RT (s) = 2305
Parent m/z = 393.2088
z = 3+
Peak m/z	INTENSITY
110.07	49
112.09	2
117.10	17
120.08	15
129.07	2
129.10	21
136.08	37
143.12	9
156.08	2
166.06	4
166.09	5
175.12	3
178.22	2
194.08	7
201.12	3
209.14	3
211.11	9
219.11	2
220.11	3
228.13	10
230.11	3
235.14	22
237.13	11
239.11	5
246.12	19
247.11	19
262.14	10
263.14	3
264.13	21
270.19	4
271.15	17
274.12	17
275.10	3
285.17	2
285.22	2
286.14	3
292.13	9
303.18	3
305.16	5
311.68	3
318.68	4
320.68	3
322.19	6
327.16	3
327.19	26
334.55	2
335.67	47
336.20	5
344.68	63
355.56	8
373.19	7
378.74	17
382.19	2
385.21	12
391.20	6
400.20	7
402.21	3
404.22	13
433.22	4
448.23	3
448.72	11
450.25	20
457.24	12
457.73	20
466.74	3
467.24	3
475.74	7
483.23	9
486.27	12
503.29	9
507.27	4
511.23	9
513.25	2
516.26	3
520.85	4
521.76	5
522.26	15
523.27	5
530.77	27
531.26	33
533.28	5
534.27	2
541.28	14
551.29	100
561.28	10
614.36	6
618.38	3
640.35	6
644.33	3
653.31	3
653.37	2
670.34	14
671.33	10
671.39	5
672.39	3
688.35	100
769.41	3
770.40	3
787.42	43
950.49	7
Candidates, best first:
1. VQYVHTQRF (confident)
Modifications: none
Formula: C54H80N16O14
Matched intensity: 63%
Backbone bonds with an ion: 7 of 8
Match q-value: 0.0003
Organism: Homo sapiens
Residues the ladder does not order: V1-Q2
Peak labels:
- y1 +F, 166.09
- y2 +R, 322.19
- y3 +Q, 450.25
- y4 +T, 551.29
- y5 +H, 688.35
- y5^2, 344.68
- y6 +V, 787.42
- y7 +Y, 950.49
- y7^2, 475.74
- b2 +VQ, 228.13
- b3 +Y, 391.20
- y2-NH3, 305.16
- y3-NH3, 433.22
- y4-H2O, 533.28
- y4-NH3, 534.27
- y5-H2O, 670.34
- y5-NH3, 671.33
- y5-H2O^2, 335.67
- y6-H2O, 769.41
- y6-H2O^2, 385.21
- y7-H2O^2, 466.74
- y8-H2O^2, 530.77
- y8-NH3^2, 531.26
- b2-NH3, 211.11
- b3-H2O, 373.19
- int. VH-CO, 209.14
- int. TQ, 230.11
- int. YV-CO, 235.14
- int. VH, 237.13
- int. HT, 239.11
- int. YV, 263.14
- int. QY-CO, 264.13
- int. QR, 285.17
- int. QY, 292.13
- int. YVH, 400.20
- int. HTQR, 523.27
- imm H, 110.07
- imm R-NH3, 112.09
- imm F, 120.08
- imm Y, 136.08
- y7-H2O^2 13C, 467.24

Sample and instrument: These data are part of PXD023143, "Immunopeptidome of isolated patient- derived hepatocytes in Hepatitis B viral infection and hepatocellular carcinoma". The sample analysed here came from Homo sapiens. Conditions of this sample: extract: HLA-I bound peptides (immunoprecipitation). No protease was used to prepare these peptides. The measurements used Orbitrap Fusion Lumos as the mass spectrometer and HCD for fragmentation.